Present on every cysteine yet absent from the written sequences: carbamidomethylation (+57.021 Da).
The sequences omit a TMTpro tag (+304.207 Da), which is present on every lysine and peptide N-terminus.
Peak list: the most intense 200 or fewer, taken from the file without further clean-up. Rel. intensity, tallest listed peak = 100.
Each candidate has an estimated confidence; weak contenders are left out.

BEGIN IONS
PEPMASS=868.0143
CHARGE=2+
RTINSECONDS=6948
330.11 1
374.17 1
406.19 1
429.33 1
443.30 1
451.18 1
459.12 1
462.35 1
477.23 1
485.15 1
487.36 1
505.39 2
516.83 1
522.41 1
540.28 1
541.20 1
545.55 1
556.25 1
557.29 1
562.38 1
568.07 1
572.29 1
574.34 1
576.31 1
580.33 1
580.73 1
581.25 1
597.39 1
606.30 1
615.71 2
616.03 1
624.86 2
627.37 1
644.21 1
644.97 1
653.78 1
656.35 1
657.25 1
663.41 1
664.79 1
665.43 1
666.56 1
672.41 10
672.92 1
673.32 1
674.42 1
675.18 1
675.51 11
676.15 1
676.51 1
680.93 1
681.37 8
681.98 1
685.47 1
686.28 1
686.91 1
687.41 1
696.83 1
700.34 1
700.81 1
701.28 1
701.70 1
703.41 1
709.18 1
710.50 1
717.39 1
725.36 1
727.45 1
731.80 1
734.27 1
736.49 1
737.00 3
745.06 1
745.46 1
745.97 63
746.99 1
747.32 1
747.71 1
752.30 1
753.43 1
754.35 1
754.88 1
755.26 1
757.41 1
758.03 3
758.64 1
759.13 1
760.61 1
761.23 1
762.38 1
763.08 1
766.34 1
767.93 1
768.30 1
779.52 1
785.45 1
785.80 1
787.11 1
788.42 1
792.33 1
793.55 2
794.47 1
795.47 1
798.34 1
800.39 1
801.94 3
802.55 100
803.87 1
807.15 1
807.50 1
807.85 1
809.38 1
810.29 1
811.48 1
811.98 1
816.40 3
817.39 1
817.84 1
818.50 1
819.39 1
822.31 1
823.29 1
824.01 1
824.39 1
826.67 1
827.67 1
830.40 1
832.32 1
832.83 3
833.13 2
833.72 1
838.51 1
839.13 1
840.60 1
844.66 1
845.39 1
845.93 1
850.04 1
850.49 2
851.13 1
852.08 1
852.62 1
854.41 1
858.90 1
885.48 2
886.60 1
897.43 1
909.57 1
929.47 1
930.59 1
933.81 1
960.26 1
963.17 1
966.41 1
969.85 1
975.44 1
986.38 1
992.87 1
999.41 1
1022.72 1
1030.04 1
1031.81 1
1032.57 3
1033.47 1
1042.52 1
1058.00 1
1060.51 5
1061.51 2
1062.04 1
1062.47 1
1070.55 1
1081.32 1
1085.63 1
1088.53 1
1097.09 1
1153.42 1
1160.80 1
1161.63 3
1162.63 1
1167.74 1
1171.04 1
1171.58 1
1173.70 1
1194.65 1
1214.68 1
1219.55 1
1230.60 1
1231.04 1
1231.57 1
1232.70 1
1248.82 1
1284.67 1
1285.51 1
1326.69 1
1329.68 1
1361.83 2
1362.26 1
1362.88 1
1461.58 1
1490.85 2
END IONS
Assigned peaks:
850.49: y7
1060.51: y9
675.51: b4
885.48: b6
1032.57: b7
1161.63: b8
1361.83: b10
886.60: b6 iso1
1033.47: b7 iso1
1061.51: y9 iso1
1162.63: b8 iso1
Top candidate: TVGLPLFESLEIL
Est. probability: 90%
Competing matches: -
Modified residues: only the fixed ones
Theoretical neutral mass: 1734.0140 Da
Error: +0.0 ppm
Backbone bonds with an ion: 5 of 12
Protein match: Glutamate--tRNA ligase (gltX, A0ABY3WJG5)
Residues: 462-474
Species: Streptomyces formicae
Precursor neutral mass: 1734.014 Da

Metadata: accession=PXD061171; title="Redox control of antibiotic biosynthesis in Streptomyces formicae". This one is from Streptomyces formicae. Conditions of this sample: material: whole-cell biomass; medium: SFM agar; time: 5 days growth. Protease: trypsin. Acquired on Orbitrap Eclipse with CID. Fragment m/z values are accurate only to about 0.5.